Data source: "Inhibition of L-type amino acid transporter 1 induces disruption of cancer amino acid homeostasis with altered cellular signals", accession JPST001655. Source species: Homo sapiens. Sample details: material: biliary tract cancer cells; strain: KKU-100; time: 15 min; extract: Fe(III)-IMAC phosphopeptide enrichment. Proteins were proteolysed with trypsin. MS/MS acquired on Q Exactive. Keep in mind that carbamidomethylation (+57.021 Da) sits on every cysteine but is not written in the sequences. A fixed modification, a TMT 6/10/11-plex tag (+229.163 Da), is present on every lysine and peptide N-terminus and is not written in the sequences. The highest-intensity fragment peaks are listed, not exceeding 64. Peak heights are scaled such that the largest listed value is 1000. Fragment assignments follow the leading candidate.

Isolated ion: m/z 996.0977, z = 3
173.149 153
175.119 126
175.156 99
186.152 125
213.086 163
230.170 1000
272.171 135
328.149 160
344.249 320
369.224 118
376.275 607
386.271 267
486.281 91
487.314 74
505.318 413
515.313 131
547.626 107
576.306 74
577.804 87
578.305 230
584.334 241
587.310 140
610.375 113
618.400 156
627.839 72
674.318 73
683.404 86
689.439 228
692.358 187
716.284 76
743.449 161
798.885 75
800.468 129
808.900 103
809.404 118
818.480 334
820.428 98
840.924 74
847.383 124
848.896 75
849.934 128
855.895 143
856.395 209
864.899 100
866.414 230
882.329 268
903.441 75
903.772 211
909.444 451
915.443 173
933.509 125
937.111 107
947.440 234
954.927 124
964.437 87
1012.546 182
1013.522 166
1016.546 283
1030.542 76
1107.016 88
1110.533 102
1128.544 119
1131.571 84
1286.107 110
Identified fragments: 230.17 intact tag | 376.28 y1 | 386.27 b1 | 487.31 a2 | 505.32 y2 | 515.31 b2 | 584.33 b3-H3PO4 | 618.40 y3 | 683.40 b4-H3PO4 | 689.44 y4 | 800.47 y5-H2O | 818.48 y5 | 933.51 y6 | 1016.55 y7-CH4SO | 1131.57 y8-CH4SO
Match: RES[Phospho]VAS[Phospho]GDDRAEEDM[Oxidation]DEAIEK [very high, 99%]
Modified residues: phosphorylation on S3, phosphorylation on S6 and oxidation on M15
Formula: C108[13C]8H192N30[15N]2O53P2S
Calculated mass: 2985.2718 Da
Precursor error: -0.2 ppm
Intensity explained: 38%
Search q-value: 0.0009
Source protein: Microtubule-associated protein 1B (MAP1B, P46821)
Position in protein: 990-1010
Measured neutral mass: 2985.271 Da